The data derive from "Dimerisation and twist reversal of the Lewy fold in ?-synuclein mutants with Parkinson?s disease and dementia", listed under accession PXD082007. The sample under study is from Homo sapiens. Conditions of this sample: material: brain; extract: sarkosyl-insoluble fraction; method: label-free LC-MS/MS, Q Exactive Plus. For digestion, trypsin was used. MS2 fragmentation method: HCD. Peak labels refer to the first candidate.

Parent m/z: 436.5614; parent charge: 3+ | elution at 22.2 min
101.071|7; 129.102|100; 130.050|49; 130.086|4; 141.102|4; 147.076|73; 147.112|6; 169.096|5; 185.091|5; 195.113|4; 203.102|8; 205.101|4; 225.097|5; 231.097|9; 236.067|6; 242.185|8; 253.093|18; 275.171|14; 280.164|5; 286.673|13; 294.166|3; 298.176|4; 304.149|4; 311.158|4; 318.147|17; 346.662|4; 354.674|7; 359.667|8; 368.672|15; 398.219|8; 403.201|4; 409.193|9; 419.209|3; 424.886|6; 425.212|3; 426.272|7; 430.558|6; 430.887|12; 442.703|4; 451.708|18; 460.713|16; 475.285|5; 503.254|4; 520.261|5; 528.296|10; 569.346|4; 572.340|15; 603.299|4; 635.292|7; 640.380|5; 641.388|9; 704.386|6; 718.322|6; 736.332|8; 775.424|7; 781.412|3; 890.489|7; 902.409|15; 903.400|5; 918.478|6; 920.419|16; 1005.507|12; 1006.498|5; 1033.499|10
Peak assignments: {"147.076": "y1", "275.171": "y2", "475.285": "y4", "572.340": "y5", "286.673": "y5 2+", "528.296": "y9 2+", "398.219": "y10 3+", "253.093": "b2", "409.193": "b3", "205.101": "b3 2+", "635.292": "b5", "318.147": "b5 2+", "736.332": "b6", "368.672": "b6 2+", "920.419": "b8", "460.713": "b8 2+", "1033.499": "b9", "130.050": "y1-NH3", "718.322": "b6-H2O", "359.667": "b6-H2O 2+", "902.409": "b8-H2O", "903.400": "b8-NH3", "451.708": "b8-H2O 2+", "225.097": "a2", "1005.507": "a9", "430.558": "precursor-H2O 3+", "430.887": "precursor-NH3 3+", "185.091": "int PS", "203.102": "int ET-CO", "231.097": "int ET", "242.185": "int IK", "280.164": "int PSI-H2O", "294.166": "int HR", "298.176": "int PSI", "426.272": "int PSIK", "520.261": "int HRPE", "101.071": "Imm-Q"}
Best candidate: DHRPETPSIKQ, 0.99
Modifications: none
Elemental formula: C55H90N18O19
Precursor error: -0.5 ppm
Organism: Homo sapiens
Cleavage: one end was not made by the enzyme
Residues whose order the peaks leave open: P4-E5